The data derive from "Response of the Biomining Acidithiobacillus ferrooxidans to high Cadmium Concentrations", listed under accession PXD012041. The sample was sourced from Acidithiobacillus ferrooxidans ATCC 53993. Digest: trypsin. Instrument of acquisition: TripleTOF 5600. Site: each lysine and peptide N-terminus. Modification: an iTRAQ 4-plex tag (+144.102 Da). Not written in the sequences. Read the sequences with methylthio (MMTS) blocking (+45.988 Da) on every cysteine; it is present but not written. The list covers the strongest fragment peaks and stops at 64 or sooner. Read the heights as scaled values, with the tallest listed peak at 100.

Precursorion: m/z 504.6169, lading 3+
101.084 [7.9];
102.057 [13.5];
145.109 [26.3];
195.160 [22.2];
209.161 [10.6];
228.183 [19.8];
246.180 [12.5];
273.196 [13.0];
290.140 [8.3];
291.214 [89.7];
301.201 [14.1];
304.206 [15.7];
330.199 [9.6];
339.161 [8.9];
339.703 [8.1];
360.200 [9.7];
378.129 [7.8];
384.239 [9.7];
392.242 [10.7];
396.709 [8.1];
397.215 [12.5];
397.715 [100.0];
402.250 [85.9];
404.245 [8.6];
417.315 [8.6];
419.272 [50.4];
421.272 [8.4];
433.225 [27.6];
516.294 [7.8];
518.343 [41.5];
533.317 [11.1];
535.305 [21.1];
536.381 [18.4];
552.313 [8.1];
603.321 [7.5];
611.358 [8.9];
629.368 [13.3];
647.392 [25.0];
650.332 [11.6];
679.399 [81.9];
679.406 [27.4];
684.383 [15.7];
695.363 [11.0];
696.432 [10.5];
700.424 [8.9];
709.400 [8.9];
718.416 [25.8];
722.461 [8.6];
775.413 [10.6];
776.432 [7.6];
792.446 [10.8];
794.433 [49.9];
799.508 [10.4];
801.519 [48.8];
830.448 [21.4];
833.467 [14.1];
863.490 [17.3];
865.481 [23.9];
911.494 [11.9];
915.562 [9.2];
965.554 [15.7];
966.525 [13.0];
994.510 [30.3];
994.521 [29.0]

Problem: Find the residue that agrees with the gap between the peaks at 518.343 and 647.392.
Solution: The observed gap, 129.049, agrees with the residue mass of glutamate (E), 129.043.

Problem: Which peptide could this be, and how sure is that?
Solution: KFDDAEVQK (confident)

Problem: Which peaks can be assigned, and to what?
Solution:
  102.057 immonium E
  145.109 whole tag
  291.214 y1+
  378.129 FDD internal
  397.715 b4++
  402.250 y2-NH3+
  417.315 b1+
  419.272 y2+
  518.343 y3+
  536.381 a2+
  629.368 y4-H2O+
  647.392 y4+
  679.399 b3+
  700.424 y5-H2O+
  718.416 y5+
  776.432 b4-H2O+
  794.433 b4+
  865.481 b5+
  994.510 b6+